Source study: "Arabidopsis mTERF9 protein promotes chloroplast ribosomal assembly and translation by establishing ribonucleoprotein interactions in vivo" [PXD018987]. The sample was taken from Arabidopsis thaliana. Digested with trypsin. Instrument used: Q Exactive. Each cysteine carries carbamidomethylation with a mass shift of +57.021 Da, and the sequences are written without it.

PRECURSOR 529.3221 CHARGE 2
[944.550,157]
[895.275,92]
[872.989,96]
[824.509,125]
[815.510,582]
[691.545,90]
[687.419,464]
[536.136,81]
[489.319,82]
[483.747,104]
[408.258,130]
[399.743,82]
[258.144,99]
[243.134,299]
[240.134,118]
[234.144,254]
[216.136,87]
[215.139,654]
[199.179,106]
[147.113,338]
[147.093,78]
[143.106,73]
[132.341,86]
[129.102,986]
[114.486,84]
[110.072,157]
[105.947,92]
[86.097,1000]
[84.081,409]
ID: LEKSRPISK (99%)
Precursor mass error: +0.5 ppm | Explained intensity: 83% | Backbone bonds with an ion: 5 of 8 | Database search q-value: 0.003 | Precursor neutral mass: 1056.630 Da | Residues the ladder does not order: S4-I7
Identified fragments: imm K-NH3 at 84.081 | imm L/I at 86.097 | y_1-H2O at 129.102 | y_1 at 147.113 | a_2 at 215.139 | y_2-H2O at 216.136 | y_2 at 234.144 | int EK-H2O at 240.134 | b_2 at 243.134 | int EK at 258.144 | y_7-NH3 2+ at 399.743 | y_7 2+ at 408.258 | y_6 at 687.419 | y_7 at 815.510 | b_7 at 824.509 | y_8 at 944.550